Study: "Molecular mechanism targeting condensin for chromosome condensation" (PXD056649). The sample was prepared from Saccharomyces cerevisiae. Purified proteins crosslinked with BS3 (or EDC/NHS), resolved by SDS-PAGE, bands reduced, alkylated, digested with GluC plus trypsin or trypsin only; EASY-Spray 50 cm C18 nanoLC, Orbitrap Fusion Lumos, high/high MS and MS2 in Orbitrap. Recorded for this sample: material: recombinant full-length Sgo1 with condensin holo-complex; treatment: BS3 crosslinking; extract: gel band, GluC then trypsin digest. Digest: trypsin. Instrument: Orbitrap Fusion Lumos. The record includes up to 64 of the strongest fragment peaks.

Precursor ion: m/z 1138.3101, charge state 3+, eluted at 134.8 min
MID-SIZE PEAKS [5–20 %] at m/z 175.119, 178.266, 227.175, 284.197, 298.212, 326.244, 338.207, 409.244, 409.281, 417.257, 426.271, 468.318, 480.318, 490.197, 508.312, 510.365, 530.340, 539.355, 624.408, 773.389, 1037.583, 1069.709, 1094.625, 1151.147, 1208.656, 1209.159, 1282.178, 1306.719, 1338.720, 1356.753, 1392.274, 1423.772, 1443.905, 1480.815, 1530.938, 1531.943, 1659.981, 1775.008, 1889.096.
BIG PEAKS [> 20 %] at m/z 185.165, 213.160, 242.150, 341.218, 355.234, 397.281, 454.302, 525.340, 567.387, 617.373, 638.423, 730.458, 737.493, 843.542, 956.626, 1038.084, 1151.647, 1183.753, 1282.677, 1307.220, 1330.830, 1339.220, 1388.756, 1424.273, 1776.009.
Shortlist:
#1 VLQLLAVIM(ox)DNIGEIDESLFNLLILSLNKR (prob. 99%)
Mass error: +1.0 ppm
Intensity explained: 84%
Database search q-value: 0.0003
Protein match: Condensin complex subunit 3 (YCG1, Q06680)
Measured neutral mass: 3411.908 Da
Assignments: b3 = 341.218, y6 = 730.458, y5 = 617.373, y7 = 843.542, b6 = 638.423, b4 = 454.302, y8 = 956.626, int. LQ = 242.150, y23(2+)+i = 1339.220, int. LQL = 355.234, y25(2+)+i = 1424.273, b7 = 737.493, y10 = 1183.753, y11 = 1330.830, y15+i = 1776.009, y20(2+)+i = 1151.647, b2 = 213.160, y22(2+)+i = 1282.677, y18(2+)+i = 1038.084, b5 = 567.387, y23-64(2+)+i = 1307.220, a2 = 185.165, int. LLAV = 397.281, y21(2+)+i = 1209.159, int. IM(ox)DN = 490.197, y15 = 1775.008, y9 = 1069.709, y13+i = 1531.943, y14 = 1659.981, int. LAV = 284.197, y1 = 175.119, y18(2+) = 1037.583, y13 = 1530.938, y4 = 530.340, y3 = 417.257, y23(2+) = 1338.720, y22(2+) = 1282.178, int. QLLA = 426.271, int. LL = 227.175, int. LLA = 298.212, y12 = 1443.905, y25(2+) = 1423.772, int. LQLL = 468.318, y21(2+) = 1208.656, y20(2+) = 1151.147, b10-18 = 1094.625, y23-64(2+) = 1306.719